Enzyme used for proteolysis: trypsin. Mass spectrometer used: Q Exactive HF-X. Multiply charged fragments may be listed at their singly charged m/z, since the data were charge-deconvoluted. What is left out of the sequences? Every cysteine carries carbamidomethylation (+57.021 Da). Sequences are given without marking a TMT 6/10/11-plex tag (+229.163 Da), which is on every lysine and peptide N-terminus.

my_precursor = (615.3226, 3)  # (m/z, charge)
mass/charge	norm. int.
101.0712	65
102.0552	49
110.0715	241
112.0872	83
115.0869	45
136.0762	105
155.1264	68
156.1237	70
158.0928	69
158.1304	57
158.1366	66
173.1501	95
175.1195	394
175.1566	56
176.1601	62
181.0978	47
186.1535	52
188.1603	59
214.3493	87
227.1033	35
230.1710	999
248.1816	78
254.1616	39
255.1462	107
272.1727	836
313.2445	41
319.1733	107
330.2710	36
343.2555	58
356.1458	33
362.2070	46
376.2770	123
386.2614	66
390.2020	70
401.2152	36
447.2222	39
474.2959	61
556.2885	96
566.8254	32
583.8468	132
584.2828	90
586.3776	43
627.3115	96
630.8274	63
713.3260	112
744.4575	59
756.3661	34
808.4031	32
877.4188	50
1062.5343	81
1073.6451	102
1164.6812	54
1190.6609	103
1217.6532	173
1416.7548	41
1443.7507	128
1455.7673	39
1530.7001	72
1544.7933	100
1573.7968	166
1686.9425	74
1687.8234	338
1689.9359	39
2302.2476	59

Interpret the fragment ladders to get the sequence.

For the precursor at m/z 615.3226 in charge state 3+, the neutral mass is 1842.946 Da.

The y ladder begins at 19.018 (water plus a proton) and is read from the C-terminus:
y1 175.1195: +156.1017 = R
y2 272.1727: +97.0532 = P
y3 401.2152: +129.0425 = E
y5 627.3115: +226.0963 = maybe E + P; order not shown
Beyond the last y ion, up to the whole peptide (MH+): 1216.64 = residues left unassigned

b series, N-terminal residue first, counted from a proton (1.007):
b1 390.2020: +389.1947 = C(+57.02) with the terminal +229.16
b2 447.2222: +57.0202 = G
b3 584.2828: +137.0606 = H
b4 713.3260: +129.0432 = E
b6 1217.6532: +504.3272 = maybe F + K(+229.16); order not shown
b8 1443.7507: +226.0975 = maybe E + P; order not shown
Delta mass, final b ion to full peptide (MH+ minus water): 382.19 = residues left unassigned

Reading, N- to C-terminus: CGHE[504.3272 Da][226.0975 Da]EPR (unresolved stretches are given as masses).

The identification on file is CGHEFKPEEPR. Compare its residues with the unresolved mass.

504.3272 Da is FK[TMT6plex], whose residues add up to 504.326.
226.0975 Da is PE, whose residues add up to 226.095.
Whole peptide: calculated 1842.945 Da, measured 1842.946.

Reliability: 0.99
Fragment annotation: cleaved tag = 230.1710; y2 = 272.1727; y1 = 175.1195; imm(H) = 110.0715; b6 = 1217.6532; b8 = 1443.7507; b4 = 713.3260; y2-NH3 = 255.1462; a3 = 556.2885; y5 = 627.3115; b3 = 584.2828; imm(R-NH3) = 112.0872; b1 = 390.2020; y1-NH3 = 158.0928; imm(E) = 102.0552; a1 = 362.2070; b2 = 447.2222; y2-H2O = 254.1616; y3 = 401.2152; internal PEE = 356.1458